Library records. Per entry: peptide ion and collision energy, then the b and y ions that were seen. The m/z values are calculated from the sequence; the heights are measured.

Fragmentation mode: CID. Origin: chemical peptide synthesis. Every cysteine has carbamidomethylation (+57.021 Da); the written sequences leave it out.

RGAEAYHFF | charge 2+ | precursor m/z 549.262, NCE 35
393.188  100 (b7(2+))
466.722  71 (b8(2+))
471.211  55 (y8(2+))
785.369  53 (b7)
648.310  32 (b6)
313.155  22 (y2)
450.214  19 (y3)
932.437  18 (b8)
166.086  10 (y1)
485.247  8 (b5)
813.357  5 (y6)
285.167  4 (b3)
414.210  4 (b4)
613.277  4 (y4)
442.701  3 (y7(2+))
407.182  2 (y6(2+))
684.314  2 (y5)
324.659  1 (b6(2+))
214.130  1 (b2)
243.127  1 (b5(2+))

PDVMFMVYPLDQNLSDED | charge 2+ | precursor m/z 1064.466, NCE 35
1145.496  100 (y10)
983.437  82 (b8)
1308.559  65 (y11)
1308.600  65 (b11)
820.332  51 (y7)
820.373  51 (b7)
1538.668  8 (y13)
721.305  7 (b6)
1407.627  7 (y12)
590.264  7 (b5)
935.359  6 (y8)
1193.573  4 (b10)
692.273  3 (y6)
1663.786  3 (b14)
1685.736  2 (y14)
443.196  1 (b4)
1048.443  1 (y9)
1436.659  1 (b12)
1550.702  1 (b13)
465.146  1 (y4)
578.230  1 (y5)
1080.489  1 (b9)
312.155  1 (b3)
1816.777  1 (y15)
1865.845  1 (b16)

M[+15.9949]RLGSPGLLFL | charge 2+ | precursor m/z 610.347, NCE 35
544.800  100 (b10(2+))
941.524  52 (b9)
471.266  46 (b9(2+))
279.170  23 (y2)
561.281  22 (b5)
828.440  20 (b8)
659.413  20 (y6)
414.723  5 (b8(2+))
392.254  5 (y3)
562.360  4 (y5)
474.249  3 (b4)
417.228  2 (b3)
746.445  2 (y7)
916.550  1 (y9)
1088.592  1 (b10)
715.356  1 (b7)
803.466  1 (y8)
304.144  1 (b2)
505.338  1 (y4)
658.334  1 (b6)
329.671  1 (b6(2+))
358.181  1 (b7(2+))
281.144  1 (b5(2+))
1072.651  1 (y10)

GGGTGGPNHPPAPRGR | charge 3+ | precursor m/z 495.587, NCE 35
606.821  100 (y12(2+))
484.215  88 (b7)
375.722  72 (y7(2+))
549.799  67 (y10(2+))
578.310  52 (y11(2+))
735.317  19 (b9)
685.855  8 (y14(2+))
657.345  8 (y13(2+))
273.119  8 (b4)
465.215  5 (b11(2+))
485.294  5 (y4)
444.252  5 (y8(2+))
598.258  4 (b8)
501.273  3 (y9(2+))
327.196  2 (y6(2+))
750.437  2 (y7)
330.141  2 (b5)
172.072  1 (b3)
627.310  1 (b14(2+))
653.384  1 (y6)
655.821  1 (b15(2+))
278.669  1 (y5(2+))
832.370  1 (b10)
175.119  1 (y1)
243.151  1 (y4(2+))
556.331  1 (y5)
500.733  1 (b12(2+))
1000.460  1 (b12)
388.242  1 (y3)
714.366  1 (y15(2+))
232.140  1 (y2)
1001.539  1 (y9)

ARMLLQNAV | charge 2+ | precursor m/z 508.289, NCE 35
449.750  100 (b8(2+))
713.413  9 (b6)
431.225  8 (y4)
585.354  8 (b5)
414.231  7 (b7(2+))
472.270  6 (b4)
898.493  6 (b8)
827.456  4 (b7)
472.771  3 (y8(2+))
303.166  3 (y3)
788.433  3 (y7)
544.309  3 (y5)
189.123  2 (y2)
657.393  2 (y6)
228.146  2 (b2)
357.210  1 (b6(2+))
359.186  1 (b3)
944.535  1 (y8)
293.181  1 (b5(2+))

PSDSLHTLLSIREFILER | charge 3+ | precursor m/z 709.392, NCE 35
813.970  100 (y13(2+))
870.512  59 (y14(2+))
971.541  52 (y16(2+))
745.440  43 (y12(2+))
1015.057  42 (y17(2+))
976.528  42 (b17(2+))
914.028  34 (y15(2+))
638.375  32 (y10(2+))
964.510  27 (b9)
660.867  26 (b12(2+))
637.294  21 (b6)
300.119  19 (b3)
387.151  17 (b4)
417.246  16 (y3)
500.235  15 (b5)
851.426  14 (b8)
806.441  14 (y6)
725.388  12 (b13(2+))
855.465  12 (b15(2+))
526.275  12 (b10(2+))
538.317  12 (y8(2+))
339.203  9 (y5(2+))
912.007  7 (b16(2+))
530.330  7 (y4)
426.217  7 (b8(2+))
738.342  6 (b7)
1075.626  6 (y8)
304.162  5 (y2)
1164.626  2 (b11)
319.151  2 (b6(2+))
1320.727  1 (b12)
1051.542  1 (b10)
209.126  1 (y3(2+))
1162.658  1 (y9)
1449.770  1 (b13)

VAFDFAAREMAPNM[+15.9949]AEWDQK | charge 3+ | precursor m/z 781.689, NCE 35
567.748  100 (y9(2+))
1209.572  67 (b11)
1134.488  52 (y9)
603.266  50 (y10(2+))
605.290  35 (b11(2+))
882.396  31 (y15(2+))
1138.535  26 (b10)
846.877  23 (y14(2+))
576.278  19 (y4)
1205.526  18 (y10)
1007.495  17 (b9)
569.771  15 (b10(2+))
811.359  15 (y13(2+))
884.395  12 (b16(2+))
504.251  11 (b9(2+))
705.320  9 (y5)
390.198  8 (y3)
878.452  7 (b8)
275.171  7 (y2)
733.308  7 (y12(2+))
651.314  7 (b6)
722.351  7 (b7)
668.787  7 (y11(2+))
433.208  5 (b4)
923.393  5 (y7)
580.277  5 (b5)
710.838  5 (b13(2+))
1037.436  5 (y8)
1098.978  4 (b19(2+))
653.816  4 (b12(2+))
1034.948  4 (b18(2+))
519.221  3 (y8(2+))
819.874  3 (b15(2+))
318.181  2 (b3)
462.200  2 (y7(2+))
776.357  1 (y6)
353.164  1 (y5(2+))
1420.668  1 (b13)
1336.566  1 (y11)
1306.625  1 (b12)
1763.784  1 (y15)
1465.609  1 (y12)